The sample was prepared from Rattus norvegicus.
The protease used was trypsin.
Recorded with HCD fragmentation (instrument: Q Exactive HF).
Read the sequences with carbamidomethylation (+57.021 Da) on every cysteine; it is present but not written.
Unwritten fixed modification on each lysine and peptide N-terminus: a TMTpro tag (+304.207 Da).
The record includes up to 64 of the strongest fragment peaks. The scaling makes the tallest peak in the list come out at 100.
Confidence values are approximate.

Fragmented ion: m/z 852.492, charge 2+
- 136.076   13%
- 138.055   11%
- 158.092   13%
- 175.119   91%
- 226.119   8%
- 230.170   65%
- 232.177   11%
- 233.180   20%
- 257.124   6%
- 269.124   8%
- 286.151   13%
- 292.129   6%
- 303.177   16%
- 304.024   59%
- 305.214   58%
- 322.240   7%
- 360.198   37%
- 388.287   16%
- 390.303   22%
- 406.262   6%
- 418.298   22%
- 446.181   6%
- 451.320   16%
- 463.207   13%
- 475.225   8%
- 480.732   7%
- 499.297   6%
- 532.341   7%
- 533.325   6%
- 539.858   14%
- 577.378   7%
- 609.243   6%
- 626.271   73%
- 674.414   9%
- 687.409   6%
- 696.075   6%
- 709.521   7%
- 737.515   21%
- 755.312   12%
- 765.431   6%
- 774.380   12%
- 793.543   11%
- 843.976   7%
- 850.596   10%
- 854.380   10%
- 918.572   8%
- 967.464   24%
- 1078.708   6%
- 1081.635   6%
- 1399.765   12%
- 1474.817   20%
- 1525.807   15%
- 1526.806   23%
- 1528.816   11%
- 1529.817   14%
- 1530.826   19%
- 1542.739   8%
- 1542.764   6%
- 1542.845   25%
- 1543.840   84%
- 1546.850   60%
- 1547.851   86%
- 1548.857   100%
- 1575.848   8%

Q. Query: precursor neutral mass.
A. (m/z − 1.00728) × 2 = 1702.969 Da.

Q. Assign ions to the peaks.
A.
mz,ion
175.119,y1 +R
303.177,y2 +Q
463.207,y3 +C
626.271,y4 +Y
755.312,y5 +E
854.380,y6 +V
967.464,y7 +L
737.515,b1 +K
850.596,b2 +L
1078.708,b4 +VE
539.858,b4^2
765.431,b7^2 +YCQ
158.092,y1-NH3
286.151,y2-NH3
446.181,y3-NH3
609.243,y4-NH3
709.521,a1
843.976,prec-NH3^2
136.076,immonium Y
305.214,whole tag

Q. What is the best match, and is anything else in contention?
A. KLVEYCQR
Assignment confidence: 0.99

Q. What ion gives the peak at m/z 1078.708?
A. mz=1078.708; ion=b4; description=the first 4 residues (KLVE), charge 1+

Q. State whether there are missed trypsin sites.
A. The chain stayed uncut after K1, which makes 1.